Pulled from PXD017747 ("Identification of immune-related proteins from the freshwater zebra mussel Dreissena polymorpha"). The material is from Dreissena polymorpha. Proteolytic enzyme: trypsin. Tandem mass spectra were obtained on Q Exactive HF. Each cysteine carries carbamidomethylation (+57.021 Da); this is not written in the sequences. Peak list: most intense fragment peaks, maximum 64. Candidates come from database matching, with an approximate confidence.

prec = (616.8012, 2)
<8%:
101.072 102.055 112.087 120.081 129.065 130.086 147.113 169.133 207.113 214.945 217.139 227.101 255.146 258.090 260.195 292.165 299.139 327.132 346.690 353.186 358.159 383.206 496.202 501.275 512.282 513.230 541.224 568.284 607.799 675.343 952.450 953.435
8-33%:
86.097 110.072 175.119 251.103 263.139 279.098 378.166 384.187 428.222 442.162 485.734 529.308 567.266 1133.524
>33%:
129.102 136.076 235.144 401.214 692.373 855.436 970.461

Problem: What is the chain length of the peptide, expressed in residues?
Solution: A total of 9 residues.

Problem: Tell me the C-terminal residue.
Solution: R (arginine).

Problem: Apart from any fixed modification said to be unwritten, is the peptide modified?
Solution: No modifications to list.

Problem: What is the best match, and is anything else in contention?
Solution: VYDYYKPER 0.99

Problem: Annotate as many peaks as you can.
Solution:
ion	m/z
Imm-E	102.055
Imm-R-17	112.087
Imm-Y	136.076
y1	175.119
int. PE	227.101
a2	235.144
int. YD-28	251.103
b2	263.139
int. YD	279.098
int. YK	292.165
int. YY-28	299.139
int. YY	327.132
y5^2	346.690
b3	378.166
y3-18	383.206
y3-17	384.187
y3	401.214
y6^2	428.222
int. YDY	442.162
y7^2	485.734
y4-17	512.282
y4	529.308
b4	541.224
y8^2	567.266
precursor-18^2	607.799
y5-17	675.343
y5	692.373
y6	855.436
y7-18	952.450
y7-17	953.435
y7	970.461
y8	1133.524

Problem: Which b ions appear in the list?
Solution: b2, b3 and b4.